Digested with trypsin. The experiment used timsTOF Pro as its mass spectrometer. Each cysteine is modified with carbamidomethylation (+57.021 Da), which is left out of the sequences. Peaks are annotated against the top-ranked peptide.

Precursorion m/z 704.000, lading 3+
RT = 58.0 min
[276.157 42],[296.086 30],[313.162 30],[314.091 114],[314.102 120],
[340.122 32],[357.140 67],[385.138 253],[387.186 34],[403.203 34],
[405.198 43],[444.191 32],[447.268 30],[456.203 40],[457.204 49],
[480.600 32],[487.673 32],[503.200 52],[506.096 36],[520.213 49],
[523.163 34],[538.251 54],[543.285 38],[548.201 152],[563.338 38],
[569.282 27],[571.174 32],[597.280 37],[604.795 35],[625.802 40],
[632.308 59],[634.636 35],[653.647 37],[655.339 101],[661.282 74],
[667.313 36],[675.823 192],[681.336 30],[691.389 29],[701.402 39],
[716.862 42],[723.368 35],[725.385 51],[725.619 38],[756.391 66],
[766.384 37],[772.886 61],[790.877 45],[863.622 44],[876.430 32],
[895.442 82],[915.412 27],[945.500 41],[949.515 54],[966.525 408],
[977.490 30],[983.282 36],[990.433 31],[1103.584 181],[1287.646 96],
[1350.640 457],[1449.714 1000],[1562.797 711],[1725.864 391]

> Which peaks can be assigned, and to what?
y12 1449.714, y13 1562.797, y11 1350.640, y8 966.525, y14 1725.864, b4 385.138, y11²⁺ 675.823, y9 1103.584, b5 548.201, b3 314.102, y5 655.339, b6 661.282, a4 357.140, y6 756.391, y13-H2O²⁺ 772.886, y10²⁺ 632.308, y8-NH3 949.515, y3 405.198, y12-NH3²⁺ 716.862, y2 276.157, y9-H2O²⁺ 543.285, y11-NH3²⁺ 667.313, y3-H2O 387.186, b3-H2O 296.086

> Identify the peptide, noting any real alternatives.
[-17.0265]-QSDAYLVSCHPLTHLEEK [99%]

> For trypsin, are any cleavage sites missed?
Missed sites: 0.

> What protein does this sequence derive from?
Fibronectin (fn1b, A0A8C9ZX75, Sander lucioperca), residues 2208 to 2225.